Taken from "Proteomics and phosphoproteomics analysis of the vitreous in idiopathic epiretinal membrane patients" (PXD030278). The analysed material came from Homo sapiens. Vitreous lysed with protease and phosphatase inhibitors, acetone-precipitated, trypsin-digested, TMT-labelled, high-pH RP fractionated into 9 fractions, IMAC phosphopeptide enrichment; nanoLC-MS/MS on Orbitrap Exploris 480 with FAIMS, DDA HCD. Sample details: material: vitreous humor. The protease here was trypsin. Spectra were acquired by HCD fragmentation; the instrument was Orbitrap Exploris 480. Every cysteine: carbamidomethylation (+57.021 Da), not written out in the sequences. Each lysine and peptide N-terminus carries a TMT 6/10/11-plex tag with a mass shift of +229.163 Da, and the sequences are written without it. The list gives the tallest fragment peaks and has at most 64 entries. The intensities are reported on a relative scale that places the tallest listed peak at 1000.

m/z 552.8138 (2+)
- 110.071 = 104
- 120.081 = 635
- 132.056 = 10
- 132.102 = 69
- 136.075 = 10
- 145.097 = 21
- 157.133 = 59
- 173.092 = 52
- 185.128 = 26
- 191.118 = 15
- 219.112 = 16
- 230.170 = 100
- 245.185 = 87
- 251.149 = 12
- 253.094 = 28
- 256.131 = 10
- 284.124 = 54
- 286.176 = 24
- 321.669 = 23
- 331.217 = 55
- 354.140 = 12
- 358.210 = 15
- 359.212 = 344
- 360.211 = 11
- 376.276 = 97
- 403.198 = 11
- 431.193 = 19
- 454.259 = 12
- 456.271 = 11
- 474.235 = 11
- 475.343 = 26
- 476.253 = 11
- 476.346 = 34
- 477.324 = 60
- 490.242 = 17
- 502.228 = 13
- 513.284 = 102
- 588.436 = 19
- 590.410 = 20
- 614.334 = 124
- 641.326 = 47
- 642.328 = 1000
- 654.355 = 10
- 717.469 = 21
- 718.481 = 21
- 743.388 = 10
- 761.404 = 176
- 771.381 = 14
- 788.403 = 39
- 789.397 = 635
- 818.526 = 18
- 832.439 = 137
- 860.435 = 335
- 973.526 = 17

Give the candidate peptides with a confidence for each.
EPGEFALL
Confidence in the match: probable

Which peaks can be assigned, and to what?
- y1 +L, 132.102
- y2 +L, 245.185
- b1 +E, 359.212
- b3 +PG, 513.284
- b4 +E, 642.328
- b5 +F, 789.397
- b6 +A, 860.435
- b7 +L, 973.526
- b5-H2O, 771.381
- a1, 331.217
- a4, 614.334
- a5, 761.404
- a6, 832.439
- AL-CO internal, 157.133
- AL internal, 185.128
- FA-CO internal, 191.118
- FA internal, 219.112
- PGE internal, 284.124
- PGEF internal, 431.193
- PGEFA internal, 502.228
- imm(F), 120.081
- cleaved tag, 230.170